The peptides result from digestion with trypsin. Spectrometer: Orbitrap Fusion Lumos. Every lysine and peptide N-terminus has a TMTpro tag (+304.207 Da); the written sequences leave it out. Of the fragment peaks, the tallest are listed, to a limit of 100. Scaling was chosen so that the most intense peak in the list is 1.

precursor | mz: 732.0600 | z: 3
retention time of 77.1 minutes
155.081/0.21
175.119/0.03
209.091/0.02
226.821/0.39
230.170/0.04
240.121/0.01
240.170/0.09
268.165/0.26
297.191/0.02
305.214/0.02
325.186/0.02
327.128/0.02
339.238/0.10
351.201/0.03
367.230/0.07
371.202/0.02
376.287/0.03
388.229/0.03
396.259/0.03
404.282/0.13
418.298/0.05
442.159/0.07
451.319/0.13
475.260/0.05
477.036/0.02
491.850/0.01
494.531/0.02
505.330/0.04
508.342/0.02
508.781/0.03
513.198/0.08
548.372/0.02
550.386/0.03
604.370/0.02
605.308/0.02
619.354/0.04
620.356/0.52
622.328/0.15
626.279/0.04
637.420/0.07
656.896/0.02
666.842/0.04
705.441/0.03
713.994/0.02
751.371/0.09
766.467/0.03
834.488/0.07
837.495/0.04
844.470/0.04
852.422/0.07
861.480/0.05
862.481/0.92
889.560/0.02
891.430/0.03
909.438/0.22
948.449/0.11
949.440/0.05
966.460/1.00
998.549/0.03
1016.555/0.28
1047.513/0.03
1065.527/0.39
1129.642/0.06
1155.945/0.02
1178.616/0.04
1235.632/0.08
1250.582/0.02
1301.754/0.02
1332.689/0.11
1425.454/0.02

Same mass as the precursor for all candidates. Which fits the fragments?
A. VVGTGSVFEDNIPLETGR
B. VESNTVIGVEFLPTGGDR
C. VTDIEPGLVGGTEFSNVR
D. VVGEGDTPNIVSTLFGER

C = VTDIEPGLVGGTEFSNVR. The counts of b and y ions that match are 2 for A, 3 for B, 19 for C and 3 for D.

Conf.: 99%
Fragment assignments: 155.08 [PG internal]; 175.12 [y1]; 268.17 [PGL internal]; 305.21 [tag ion]; 367.23 [PGLV internal]; 371.20 [y3-NH3]; 376.29 [a1]; 388.23 [y3]; 404.28 [b1]; 475.26 [y4]; 505.33 [b2]; 605.31 [y5-NH3]; 620.36 [b3]; 622.33 [y5]; 666.84 [y13++]; 751.37 [y6]; 834.49 [a5]; 844.47 [b5-H2O]; 852.42 [y7]; 862.48 [b5]; 891.43 [y8-H2O]; 909.44 [y8]; 948.45 [y9-H2O]; 949.44 [y9-NH3]; 966.46 [y9]; 998.55 [b7-H2O]; 1016.56 [b7]; 1047.51 [y10-H2O]; 1065.53 [y10]; 1129.64 [b8]; 1178.62 [y11]; 1235.63 [y12]; 1332.69 [y13]